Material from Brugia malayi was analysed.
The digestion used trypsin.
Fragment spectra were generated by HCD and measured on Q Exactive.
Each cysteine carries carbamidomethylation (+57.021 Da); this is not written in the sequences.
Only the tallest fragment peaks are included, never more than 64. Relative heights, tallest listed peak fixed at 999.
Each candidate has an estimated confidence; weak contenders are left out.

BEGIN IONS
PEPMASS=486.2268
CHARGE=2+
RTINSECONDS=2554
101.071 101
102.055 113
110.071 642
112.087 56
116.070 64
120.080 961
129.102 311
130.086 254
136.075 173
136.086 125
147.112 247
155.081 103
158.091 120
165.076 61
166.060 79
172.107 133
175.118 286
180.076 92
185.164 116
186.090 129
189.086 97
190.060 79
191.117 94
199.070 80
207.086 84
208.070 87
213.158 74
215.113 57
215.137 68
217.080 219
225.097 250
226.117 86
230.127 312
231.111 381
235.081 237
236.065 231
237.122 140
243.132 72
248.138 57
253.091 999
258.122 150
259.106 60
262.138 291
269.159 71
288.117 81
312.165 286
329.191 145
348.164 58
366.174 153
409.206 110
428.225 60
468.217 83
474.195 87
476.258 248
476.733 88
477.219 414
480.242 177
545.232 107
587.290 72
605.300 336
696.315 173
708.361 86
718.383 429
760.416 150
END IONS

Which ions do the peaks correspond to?
147.112 y1 | 262.138 y2 | 409.206 y3 | 480.242 y4 | 696.315 y6 | 129.102 y1-H2O | 130.086 y1-NH3 | 258.122 b2-H2O | 259.106 b2-NH3 | 474.195 b4-H2O | 545.232 b5-H2O | 101.071 a1 | 248.138 a2 | 477.219 precursor-H2O²⁺ | 288.117 internal-SEA | 102.055 E immonium | 120.080 F immonium

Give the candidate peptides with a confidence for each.
QFSEAFDK [almost certain]
Further peaks fit a co-eluting peptide: DHLEFPGR [z=2] - 175.118 y1 | 253.091 b2 | 329.191 y3 | 366.174 b3 | 476.258 y4 | 605.300 y5 | 718.383 y6